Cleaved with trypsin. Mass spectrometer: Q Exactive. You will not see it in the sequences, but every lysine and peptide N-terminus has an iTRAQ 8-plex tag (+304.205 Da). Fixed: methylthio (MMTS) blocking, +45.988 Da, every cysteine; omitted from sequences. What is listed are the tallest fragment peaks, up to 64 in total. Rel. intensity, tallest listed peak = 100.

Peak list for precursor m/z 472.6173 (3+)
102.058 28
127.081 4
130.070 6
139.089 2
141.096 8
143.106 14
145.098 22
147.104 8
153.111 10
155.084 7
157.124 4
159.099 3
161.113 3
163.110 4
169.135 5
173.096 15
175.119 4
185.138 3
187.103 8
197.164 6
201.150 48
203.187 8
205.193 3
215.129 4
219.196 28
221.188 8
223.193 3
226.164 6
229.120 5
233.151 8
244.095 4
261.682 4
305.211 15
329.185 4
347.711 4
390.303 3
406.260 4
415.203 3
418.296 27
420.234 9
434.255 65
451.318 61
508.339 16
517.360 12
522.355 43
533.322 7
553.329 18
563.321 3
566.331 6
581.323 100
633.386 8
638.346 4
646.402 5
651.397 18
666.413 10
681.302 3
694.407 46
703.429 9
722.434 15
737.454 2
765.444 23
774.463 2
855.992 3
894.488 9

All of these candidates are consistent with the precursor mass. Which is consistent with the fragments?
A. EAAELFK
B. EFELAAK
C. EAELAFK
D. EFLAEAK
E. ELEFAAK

Answer: D

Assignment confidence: very strong, 99%
Fragment matches:
ion	m/z
y1	451.318
y1²⁺	226.164
y2	522.355
y2²⁺	261.682
y3	651.397
y4	722.434
b1	434.255
b2	581.323
b3	694.407
b4	765.444
b5	894.488
y3-H2O	633.386
a1	406.260
a2	553.329
a3	666.413
a4	737.454
cleaved tag	305.211